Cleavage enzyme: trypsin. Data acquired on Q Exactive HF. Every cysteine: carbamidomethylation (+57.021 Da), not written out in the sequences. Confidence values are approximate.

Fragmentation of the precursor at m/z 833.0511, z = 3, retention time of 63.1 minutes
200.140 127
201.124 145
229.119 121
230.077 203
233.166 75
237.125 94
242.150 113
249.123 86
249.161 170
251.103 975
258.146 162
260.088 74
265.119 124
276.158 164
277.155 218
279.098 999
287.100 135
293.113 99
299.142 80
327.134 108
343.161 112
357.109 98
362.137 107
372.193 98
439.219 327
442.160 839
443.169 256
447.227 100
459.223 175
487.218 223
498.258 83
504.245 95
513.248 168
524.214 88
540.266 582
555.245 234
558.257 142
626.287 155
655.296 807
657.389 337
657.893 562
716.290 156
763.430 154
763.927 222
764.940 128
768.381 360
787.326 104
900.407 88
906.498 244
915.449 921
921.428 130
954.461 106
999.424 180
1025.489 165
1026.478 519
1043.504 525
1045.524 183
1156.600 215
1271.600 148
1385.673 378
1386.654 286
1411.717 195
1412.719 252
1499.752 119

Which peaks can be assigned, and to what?
276.158 is y2, 439.219 is y3, 540.266 is y4, 655.296 is y5, 768.381 is y6, 915.449 is y7, 1043.504 is y8, 1156.600 is y9, 1271.600 is y10, 1385.673 is y11, 279.098 is b2, 442.160 is b3, 555.245 is b4, 626.287 is b5, 999.424 is b9, 258.146 is y2-H2O, 1025.489 is y8-H2O, 1026.478 is y8-NH3, 513.248 is y8-H2O^2, 251.103 is a2, 201.124 is internal DI-CO, 229.119 is internal DI, 230.077 is internal DN, 237.125 is internal TY-CO, 242.150 is internal IQ, 249.161 is internal YL-CO, 260.088 is internal SGD, 265.119 is internal TY, 277.155 is internal YL, 287.100 is internal GDN, 293.113 is internal YE, 299.142 is internal YY-CO, 327.134 is internal YY, 343.161 is internal DNI, 504.245 is internal DIQF

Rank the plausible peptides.
DYYLASGDNINDIQFIDTYEK
Reliability: confident